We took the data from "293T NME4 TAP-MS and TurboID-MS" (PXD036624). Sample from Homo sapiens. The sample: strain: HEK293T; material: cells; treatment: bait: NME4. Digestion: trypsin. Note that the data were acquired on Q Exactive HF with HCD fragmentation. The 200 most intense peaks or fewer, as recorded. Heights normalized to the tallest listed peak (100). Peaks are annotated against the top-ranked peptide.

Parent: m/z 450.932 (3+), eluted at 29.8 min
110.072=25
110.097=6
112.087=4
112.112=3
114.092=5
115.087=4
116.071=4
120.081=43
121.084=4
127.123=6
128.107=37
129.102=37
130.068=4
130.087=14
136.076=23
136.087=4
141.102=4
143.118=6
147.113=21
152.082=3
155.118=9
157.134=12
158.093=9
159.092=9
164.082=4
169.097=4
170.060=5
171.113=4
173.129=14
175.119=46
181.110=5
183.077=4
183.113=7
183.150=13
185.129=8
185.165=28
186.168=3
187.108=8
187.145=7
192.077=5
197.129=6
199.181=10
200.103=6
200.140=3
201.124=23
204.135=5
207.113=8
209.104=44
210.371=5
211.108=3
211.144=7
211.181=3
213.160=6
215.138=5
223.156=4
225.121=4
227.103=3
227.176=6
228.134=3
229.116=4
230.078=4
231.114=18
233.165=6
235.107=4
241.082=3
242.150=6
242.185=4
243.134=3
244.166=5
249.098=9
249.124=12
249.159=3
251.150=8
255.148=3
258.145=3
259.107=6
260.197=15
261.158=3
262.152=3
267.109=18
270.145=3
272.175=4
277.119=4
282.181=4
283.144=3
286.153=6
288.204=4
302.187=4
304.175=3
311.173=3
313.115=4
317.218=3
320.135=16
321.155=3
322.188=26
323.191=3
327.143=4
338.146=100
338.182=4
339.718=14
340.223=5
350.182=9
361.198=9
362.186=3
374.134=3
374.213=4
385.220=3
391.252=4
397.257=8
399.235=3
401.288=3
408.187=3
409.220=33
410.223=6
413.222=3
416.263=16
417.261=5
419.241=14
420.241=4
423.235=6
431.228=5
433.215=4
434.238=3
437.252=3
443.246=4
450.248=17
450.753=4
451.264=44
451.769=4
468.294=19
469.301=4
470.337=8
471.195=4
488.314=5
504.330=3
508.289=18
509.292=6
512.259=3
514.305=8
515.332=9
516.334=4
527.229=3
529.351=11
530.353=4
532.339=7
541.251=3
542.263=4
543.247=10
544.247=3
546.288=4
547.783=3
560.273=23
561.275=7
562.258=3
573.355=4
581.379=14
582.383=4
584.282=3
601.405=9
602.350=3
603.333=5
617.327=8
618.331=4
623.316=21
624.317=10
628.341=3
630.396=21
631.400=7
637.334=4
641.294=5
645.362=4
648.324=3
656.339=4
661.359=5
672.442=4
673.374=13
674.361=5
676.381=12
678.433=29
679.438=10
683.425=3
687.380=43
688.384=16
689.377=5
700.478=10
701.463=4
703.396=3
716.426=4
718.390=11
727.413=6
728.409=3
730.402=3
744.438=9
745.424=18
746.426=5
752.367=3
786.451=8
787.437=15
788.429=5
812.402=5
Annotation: 110.072 (imm. H) | 120.081 (imm. F) | 121.084 (imm. F isotope) | 127.123 (a(1)) | 129.102 (y(1)-H2O) | 130.087 (y(1)-NH3) | 147.113 (y(1)) | 155.118 (b(1)) | 207.113 (b(3)-H2O++) | 242.185 (y(2)-H2O) | 260.197 (y(2)) | 302.187 (b(2)) | 339.718 (y(6)++) | 340.223 (y(6)++ isotope) | 397.257 (y(3)) | 413.222 (b(3)-H2O) | 431.228 (b(3)) | 468.294 (y(4)) | 469.301 (y(4) isotope) | 542.263 (b(4)-H2O) | 543.247 (b(4)-NH3) | 544.247 (b(4)-NH3 isotope) | 560.273 (b(4)) | 561.275 (b(4) isotope) | 581.379 (y(5)) | 582.383 (y(5) isotope) | 678.433 (y(6)) | 679.438 (y(6) isotope)
Top hit: (+26)-KFEEIPIAHIK (weak, 60%)
Observed mass: 1349.774 Da